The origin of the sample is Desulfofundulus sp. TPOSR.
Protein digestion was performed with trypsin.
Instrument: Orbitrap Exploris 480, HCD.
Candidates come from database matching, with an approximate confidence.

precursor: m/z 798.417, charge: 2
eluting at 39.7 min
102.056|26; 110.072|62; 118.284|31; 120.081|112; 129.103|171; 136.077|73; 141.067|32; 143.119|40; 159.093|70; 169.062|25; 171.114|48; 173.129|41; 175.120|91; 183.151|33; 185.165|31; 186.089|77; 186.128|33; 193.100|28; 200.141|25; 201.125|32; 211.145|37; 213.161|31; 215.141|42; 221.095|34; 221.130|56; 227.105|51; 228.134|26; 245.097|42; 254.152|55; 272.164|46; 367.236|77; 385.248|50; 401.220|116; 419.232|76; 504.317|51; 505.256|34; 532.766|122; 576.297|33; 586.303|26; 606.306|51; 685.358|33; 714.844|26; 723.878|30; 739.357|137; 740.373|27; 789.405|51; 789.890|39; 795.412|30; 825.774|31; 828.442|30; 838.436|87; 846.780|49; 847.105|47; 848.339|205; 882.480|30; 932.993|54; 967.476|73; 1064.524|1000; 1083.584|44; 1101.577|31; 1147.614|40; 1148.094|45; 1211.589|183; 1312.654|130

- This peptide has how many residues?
  Number of residues: 14.

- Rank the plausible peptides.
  {"LGITFPEVYAMQAR": "near certain"}

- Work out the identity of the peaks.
  imm(E)	102.06
imm(F)	120.08
imm(Y)	136.08
a(2)+	143.12
b(2)+	171.11
y(1)+	175.12
internal IT	215.14
internal PE	227.11
internal GIT-H2O	254.15
internal GIT	272.16
b(4)-H2O+	367.24
b(4)+	385.25
internal GITF	419.23
y(4)+	505.26
y(9)++	532.77
y(5)+	576.30
y(10)++	606.31
y(6)+	739.36
parent-H2O++	789.41
y(7)+	838.44
y(8)+	967.48
y(9)+	1064.52
y(10)+	1211.59
y(11)+	1312.65

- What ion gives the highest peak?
  Ion y(9)+ is the peak at m/z 1064.524: the last 9 residues (PEVYAMQAR), charge 1+.

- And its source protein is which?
  Pyruvate, phosphate dikinase (GFC01_02845, A0A6N7INL0, Desulfofundulus thermobenzoicus), residues 675 to 688 (shared; other genes: 1).